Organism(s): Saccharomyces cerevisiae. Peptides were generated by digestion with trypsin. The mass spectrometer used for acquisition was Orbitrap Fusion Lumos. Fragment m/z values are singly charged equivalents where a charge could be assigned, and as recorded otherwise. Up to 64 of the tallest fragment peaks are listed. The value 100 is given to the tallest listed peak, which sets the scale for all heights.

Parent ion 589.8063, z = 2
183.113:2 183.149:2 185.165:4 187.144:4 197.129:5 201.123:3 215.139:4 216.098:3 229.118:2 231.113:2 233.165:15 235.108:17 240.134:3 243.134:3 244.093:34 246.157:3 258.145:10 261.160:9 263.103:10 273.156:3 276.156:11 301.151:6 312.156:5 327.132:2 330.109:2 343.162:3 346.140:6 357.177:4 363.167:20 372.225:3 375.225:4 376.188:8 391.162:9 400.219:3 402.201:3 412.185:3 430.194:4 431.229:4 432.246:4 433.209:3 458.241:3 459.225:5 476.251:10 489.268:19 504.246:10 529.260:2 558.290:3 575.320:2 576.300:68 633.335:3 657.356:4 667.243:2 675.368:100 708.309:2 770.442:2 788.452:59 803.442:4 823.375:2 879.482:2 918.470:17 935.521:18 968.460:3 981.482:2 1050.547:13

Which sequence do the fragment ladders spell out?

The precursor at m/z 589.8063, charge 2+, has a neutral mass of 1177.598 Da.

Stepping through the y ions from the C-terminus, beginning from water plus a proton (19.018):
y2 276.156: +257.138 = perhaps E + K, or R + T (order unknown)
y3 375.225: +99.069 = V
y4 432.246: +57.021 = G
y5 489.268: +57.022 = G
y6 576.300: +87.032 = S
y7 675.368: +99.068 = V
y8 788.452: +113.084 = L/I
y9 935.521: +147.069 = F
y10 1050.547: +115.026 = D
From the final y ion to the full peptide (MH+): 128.06 = perhaps Q, or A + G (order unknown)

b series read N-terminus first; origin at a proton (1.007):
b? 244.093: +243.086 = perhaps D + Q, or E + N, or G + W (order unknown)
b? 391.162: +147.069 = F
b? 504.246: +113.084 = L/I

Putting the steps together: {128.06}DFLVSGGV{257.138}. This is not a full sequence. I and L are not distinguished.

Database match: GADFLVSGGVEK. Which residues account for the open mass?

- GA: calculated 128.059, observed 128.06
- EK: calculated 257.138, observed 257.138
Its calculated mass is 1177.598 Da, and the precursor gives 1177.598.

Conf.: confident
Assignments:
276.156: y2+
375.225: y3+
432.246: y4+
489.268: y5+
576.300: y6+
675.368: y7+
788.452: y8+
935.521: y9+
1050.547: y10+
244.093: b3+
391.162: b4+
504.246: b5+
258.145: y2-H2O+
558.290: y6-H2O+
657.356: y7-H2O+
770.442: y8-H2O+
216.098: a3+
363.167: a4+
476.251: a5+
201.123: int(VE-CO)
229.118: int(VE)
233.165: int(FL-CO)
235.108: int(DF-CO)
261.160: int(FL)
263.103: int(DF)
301.151: int(VSGG)
343.162: int(GGVE)
376.188: int(DFL)